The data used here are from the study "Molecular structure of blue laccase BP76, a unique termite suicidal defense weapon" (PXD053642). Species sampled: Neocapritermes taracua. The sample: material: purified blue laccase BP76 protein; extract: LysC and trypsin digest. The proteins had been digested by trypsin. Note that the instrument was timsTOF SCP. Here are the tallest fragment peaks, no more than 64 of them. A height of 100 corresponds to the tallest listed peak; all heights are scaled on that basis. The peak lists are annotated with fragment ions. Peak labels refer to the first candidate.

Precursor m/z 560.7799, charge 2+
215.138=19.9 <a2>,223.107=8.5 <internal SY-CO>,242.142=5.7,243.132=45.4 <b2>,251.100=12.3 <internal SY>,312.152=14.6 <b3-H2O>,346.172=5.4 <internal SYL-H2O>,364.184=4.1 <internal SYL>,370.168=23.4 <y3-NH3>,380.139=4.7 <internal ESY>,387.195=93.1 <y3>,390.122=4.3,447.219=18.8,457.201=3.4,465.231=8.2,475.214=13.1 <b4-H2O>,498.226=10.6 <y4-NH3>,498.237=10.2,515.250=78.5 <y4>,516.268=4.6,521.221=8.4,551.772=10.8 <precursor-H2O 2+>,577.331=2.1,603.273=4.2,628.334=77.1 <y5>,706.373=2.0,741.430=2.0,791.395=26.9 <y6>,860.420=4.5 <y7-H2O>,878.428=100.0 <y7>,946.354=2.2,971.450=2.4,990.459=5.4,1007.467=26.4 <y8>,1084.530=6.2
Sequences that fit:
1) LESYLQPDR | almost certain
Modifications: none; Precursor mass error: -9.6 ppm; Explained intensity: 87%; Bond coverage: 6 of 8; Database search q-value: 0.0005; Protein: Laccase BP76 (A0A0S3AND7); Protein positions: 25-33; Observed mass: 1119.545 Da; Cleavage: one end was not made by the enzyme; Order not shown by the fragments: P7-R9